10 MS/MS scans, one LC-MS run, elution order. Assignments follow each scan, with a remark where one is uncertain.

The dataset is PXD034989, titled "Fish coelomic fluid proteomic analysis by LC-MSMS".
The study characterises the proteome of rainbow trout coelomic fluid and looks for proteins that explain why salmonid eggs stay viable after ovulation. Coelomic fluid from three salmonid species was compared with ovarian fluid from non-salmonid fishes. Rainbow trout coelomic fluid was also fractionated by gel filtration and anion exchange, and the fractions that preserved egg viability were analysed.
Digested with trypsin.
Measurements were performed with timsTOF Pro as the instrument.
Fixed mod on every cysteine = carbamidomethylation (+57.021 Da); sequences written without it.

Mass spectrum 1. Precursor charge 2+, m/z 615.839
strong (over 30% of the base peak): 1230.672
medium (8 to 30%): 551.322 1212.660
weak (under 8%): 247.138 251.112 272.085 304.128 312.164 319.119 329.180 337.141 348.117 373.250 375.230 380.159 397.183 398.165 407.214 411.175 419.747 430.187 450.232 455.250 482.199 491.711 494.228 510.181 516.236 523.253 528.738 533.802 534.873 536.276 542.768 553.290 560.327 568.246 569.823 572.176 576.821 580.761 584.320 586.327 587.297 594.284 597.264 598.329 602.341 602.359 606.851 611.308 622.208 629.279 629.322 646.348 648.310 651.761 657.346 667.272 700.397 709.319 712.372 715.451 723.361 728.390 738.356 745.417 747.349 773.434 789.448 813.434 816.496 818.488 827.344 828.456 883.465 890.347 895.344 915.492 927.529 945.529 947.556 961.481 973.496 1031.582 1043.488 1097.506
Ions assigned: 375.230 is y3 +SLR | 602.359 is y5 +VQ | 715.451 is y6 +I | 816.496 is y7 +T | 945.529 is y8 +E | 551.322 is y9^2 +R | 516.236 is b4 | 629.322 is b5 +I | 728.390 is b6 +V | 927.529 is y8-H2O | 397.183 is b3-H2O | 398.165 is b3-NH3 | 611.308 is b5-H2O | 700.397 is a6 | 1230.672 is p
Candidate: ERETIVQSLR [probable, 90%]

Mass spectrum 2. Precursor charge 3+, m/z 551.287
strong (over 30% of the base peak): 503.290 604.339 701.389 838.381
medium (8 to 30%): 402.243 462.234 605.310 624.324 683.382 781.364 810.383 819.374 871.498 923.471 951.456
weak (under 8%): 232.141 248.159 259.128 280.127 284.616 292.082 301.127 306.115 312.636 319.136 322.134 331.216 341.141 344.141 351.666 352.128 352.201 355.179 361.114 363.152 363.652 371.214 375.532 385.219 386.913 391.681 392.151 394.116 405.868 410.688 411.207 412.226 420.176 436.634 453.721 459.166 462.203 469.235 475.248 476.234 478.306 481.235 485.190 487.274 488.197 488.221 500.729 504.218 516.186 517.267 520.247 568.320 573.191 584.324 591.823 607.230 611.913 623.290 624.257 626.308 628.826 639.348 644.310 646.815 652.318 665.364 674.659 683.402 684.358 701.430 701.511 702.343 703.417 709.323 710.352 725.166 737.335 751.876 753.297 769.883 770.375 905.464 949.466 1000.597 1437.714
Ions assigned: 402.243 is y4 | 503.290 is y5 +T | 604.339 is y6 +T | 701.389 is y7 +P | 871.498 is y9 +GL | 1437.714 is y13 | 769.883 is y14^2 +T | 352.201 is b3 +LTH | 652.318 is b5 +YH | 781.364 is b6 +E | 838.381 is b7 +G | 951.456 is b8 +L | 476.234 is b8^2 | 385.219 is y4-NH3 | 683.382 is y7-H2O | 684.358 is y7-NH3 | 710.352 is y13-H2O^2 | 410.688 is b7-H2O^2 | 624.324 is a5 | 810.383 is a7 | 923.471 is a8 | 301.127 is HY internal
Candidate: LTHYHEGLPTTAGVR [confident, 99%]

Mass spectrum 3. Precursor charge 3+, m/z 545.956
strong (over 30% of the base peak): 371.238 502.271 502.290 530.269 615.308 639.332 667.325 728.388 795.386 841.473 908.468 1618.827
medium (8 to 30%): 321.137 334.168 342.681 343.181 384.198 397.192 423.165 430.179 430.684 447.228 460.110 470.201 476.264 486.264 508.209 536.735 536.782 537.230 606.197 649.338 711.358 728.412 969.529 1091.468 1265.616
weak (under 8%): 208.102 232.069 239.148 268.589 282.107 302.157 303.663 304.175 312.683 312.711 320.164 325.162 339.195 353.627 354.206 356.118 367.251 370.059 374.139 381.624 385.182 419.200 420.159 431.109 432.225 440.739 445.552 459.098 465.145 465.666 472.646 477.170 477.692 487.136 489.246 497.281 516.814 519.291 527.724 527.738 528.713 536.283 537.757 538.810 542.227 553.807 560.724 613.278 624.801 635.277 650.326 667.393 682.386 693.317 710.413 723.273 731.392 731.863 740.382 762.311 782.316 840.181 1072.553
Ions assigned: 371.238 is y3 +PVR | 486.264 is y4 +D | 615.308 is y5 +E | 728.388 is y6 +L | 841.473 is y7 +L | 969.529 is y8 +Q | 740.382 is y12^2 | 304.175 is b2 +RF | 530.269 is b4 +PE | 667.325 is b5 +H | 334.168 is b5^2 | 795.386 is b6 +Q | 908.468 is b7 +L | 1265.616 is b10 +LED | 711.358 is y6-NH3 | 476.264 is y8-H2O^2 | 731.863 is y12-NH3^2 | 384.198 is b3-NH3 | 325.162 is b5-H2O^2 | 502.271 is b8-H2O^2 | 624.801 is b10-NH3^2 | 639.332 is a5
Candidate: RFPEHQLLEDPVR [confident, 99%]

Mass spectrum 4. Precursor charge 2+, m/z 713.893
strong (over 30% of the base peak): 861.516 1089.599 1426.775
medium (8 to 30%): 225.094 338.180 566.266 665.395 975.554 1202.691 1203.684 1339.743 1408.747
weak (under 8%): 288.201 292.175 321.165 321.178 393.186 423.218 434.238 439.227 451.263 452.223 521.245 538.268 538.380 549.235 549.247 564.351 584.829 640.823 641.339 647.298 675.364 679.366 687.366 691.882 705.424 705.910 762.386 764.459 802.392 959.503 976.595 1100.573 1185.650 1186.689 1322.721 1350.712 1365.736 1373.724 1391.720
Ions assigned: 288.201 is y2 +LR | 451.263 is y3 +Y | 564.351 is y4 +L | 665.395 is y5 +T | 764.459 is y6 +V | 861.516 is y7 +P | 975.554 is y8 +N | 1089.599 is y9 +N | 1202.691 is y10 +L | 1339.743 is y11 +H | 225.094 is b2 +SH | 338.180 is b3 +L | 452.223 is b4 +N | 566.266 is b5 +N | 762.386 is b7 +PV | 434.238 is y3-NH3 | 1185.650 is y10-NH3 | 1322.721 is y11-NH3 | 549.235 is b5-NH3 | 423.218 is b8-H2O^2 | 538.268 is a5 | 1426.775 is p | 439.227 is LNNP internal | 1203.684 is y10 iso1
Candidate: SHLNNPVTLYLR [confident, 99%]

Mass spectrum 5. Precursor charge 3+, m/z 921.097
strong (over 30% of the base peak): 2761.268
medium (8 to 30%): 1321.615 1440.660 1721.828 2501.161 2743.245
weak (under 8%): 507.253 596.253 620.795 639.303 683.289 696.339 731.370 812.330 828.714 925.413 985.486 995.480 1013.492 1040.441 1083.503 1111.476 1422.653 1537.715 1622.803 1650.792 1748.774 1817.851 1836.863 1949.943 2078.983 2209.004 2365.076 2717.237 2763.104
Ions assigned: 596.253 is y4 | 683.289 is y5 +S | 812.330 is y6 +E | 925.413 is y7 +L | 1040.441 is y8 +D | 1111.476 is y9 +A | 1321.615 is y11 +PL | 1748.774 is y15 | 2501.161 is y21 | 1013.492 is b8 | 507.253 is b8^2 | 1440.660 is b12 | 1537.715 is b13 +P | 1650.792 is b14 +L | 1721.828 is b15 +A | 1836.863 is b16 +D | 1949.943 is b17 +L | 2078.983 is b18 +E | 1083.503 is b19^2 +S | 995.480 is b8-H2O | 1422.653 is b12-H2O | 1622.803 is a14 | 2761.268 is p
Candidate: YPHRPNFTPESNPLADLESNFCR [probable, 90%]

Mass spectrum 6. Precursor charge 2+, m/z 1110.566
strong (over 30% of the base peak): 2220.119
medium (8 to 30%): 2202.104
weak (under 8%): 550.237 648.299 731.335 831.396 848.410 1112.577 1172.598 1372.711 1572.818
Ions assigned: 648.299 is b6 | 848.410 is b8 +TV | 731.335 is b7-H2O | 831.396 is b8-NH3
Candidate: EGAYQVTVSIGLDKIQHSFK [possible, 60%] or other [possible, 40%]

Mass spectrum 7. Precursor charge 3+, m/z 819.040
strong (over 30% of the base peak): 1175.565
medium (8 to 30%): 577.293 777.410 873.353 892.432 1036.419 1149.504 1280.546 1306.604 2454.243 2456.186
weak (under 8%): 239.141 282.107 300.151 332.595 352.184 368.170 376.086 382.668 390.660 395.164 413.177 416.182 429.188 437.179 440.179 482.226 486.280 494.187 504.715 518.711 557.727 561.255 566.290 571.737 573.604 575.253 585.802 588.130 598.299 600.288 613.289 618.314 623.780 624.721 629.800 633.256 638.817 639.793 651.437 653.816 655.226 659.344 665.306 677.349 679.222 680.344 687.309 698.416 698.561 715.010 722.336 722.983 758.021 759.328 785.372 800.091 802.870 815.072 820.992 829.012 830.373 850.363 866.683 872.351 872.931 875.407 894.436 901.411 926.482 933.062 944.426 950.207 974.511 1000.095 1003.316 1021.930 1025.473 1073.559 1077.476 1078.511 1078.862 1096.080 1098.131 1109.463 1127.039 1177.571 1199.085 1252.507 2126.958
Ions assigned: 577.293 is y5 | 777.410 is y7 +SL | 892.432 is y8 +D | 1078.511 is y9 +W | 1175.565 is y10 +P | 1306.604 is y11 +M | 653.816 is y11^2 | 598.299 is b5 | 873.353 is b7 +CD | 437.179 is b7^2 | 1036.419 is b8 +Y | 518.711 is b8^2 | 1149.504 is b9 +I | 575.253 is b9^2 | 1280.546 is b10 +M | 875.407 is y8-NH3 | 1077.476 is y18-NH3^2
Candidate: M(ox)HVTLCDYIMPWDSLSNTQK [probable, 90%]

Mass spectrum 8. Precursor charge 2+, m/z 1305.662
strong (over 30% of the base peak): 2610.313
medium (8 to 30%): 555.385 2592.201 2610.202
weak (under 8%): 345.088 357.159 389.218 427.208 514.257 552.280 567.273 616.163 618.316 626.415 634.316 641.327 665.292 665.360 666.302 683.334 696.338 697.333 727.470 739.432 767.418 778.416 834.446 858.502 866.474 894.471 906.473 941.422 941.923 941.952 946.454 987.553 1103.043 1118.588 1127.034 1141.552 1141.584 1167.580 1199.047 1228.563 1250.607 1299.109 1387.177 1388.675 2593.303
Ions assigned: 555.385 is y5 | 626.415 is y6 +A | 727.470 is y7 +T | 858.502 is y8 +M | 987.553 is y9 +E | 1118.588 is y10 +M | 389.218 is b3 +LFQ | 552.280 is b4 +Y | 665.360 is b5 +I | 894.471 is b8 +TGA | 1103.043 is y21-NH3^2 | 866.474 is a8 | 2610.313 is p
Candidate: LFQYITGANEGGIQMEMTAPVLVK [probable, 90%]

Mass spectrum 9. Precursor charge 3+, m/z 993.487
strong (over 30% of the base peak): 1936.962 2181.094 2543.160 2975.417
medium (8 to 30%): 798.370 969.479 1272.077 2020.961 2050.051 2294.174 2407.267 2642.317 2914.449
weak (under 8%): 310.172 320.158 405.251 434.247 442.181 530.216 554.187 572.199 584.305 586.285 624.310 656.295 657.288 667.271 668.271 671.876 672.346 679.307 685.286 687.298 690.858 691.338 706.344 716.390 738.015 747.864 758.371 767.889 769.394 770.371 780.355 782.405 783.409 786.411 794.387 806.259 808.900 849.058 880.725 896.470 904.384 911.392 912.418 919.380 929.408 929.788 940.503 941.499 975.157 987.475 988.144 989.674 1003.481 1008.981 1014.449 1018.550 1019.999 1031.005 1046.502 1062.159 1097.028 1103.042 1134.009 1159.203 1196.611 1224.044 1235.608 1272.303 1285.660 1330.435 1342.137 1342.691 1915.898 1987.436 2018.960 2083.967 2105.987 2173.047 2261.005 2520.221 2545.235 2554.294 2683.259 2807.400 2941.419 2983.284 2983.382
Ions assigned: 782.405 is y7 | 1936.962 is y18 | 2050.051 is y19 +L | 2181.094 is y20 +M | 2294.174 is y21 +L | 2407.267 is y22 +L | 2554.294 is y23 +M(ox) | 572.199 is b5 | 685.286 is b6 +L | 798.370 is b7 +L | 929.408 is b8 +M | 2083.967 is b19 | 554.187 is b5-H2O | 667.271 is b6-H2O | 780.355 is b7-H2O | 911.392 is b8-H2O | 657.288 is a6 | 770.371 is a7 | 987.475 is p-H2O^3
Candidate: SSYSM(ox)LLMLPDVMATLENAISPNHVTK [probable, 90%]
Probable co-eluting peptide: QVAFSASLLTGGQEGSTGPFTSDTTLIYK [z=3] - 310.172 is y2 | 691.338 is b7 | 1018.550 is b10 | 1285.660 is y11 | 1342.691 is y12 | 2173.047 is y21

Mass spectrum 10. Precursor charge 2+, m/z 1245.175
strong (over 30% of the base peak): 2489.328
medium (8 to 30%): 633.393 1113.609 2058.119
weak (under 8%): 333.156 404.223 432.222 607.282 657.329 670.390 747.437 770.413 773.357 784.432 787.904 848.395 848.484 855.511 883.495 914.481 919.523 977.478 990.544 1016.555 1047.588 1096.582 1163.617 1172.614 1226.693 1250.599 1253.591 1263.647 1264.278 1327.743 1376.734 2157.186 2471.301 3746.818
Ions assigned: 633.393 is y5 | 747.437 is y6 +N | 848.484 is y7 +T | 919.523 is y8 +A | 990.544 is y9 +A | 1047.588 is y10 +G | 1263.647 is y12 +TD | 1376.734 is y13 +I | 2058.119 is y19 | 2157.186 is y20 +V | 333.156 is b3 +AFN | 432.222 is b4 +V | 657.329 is b6 +PQ | 770.413 is b7 +I | 883.495 is b8 +L | 1113.609 is b10 +MV | 1226.693 is b11 +I | 1327.743 is b12 +T | 1096.582 is b10-NH3 | 2489.328 is p
Candidate: AFNVPQILMVITDGAATNPYILK [confident, 99%]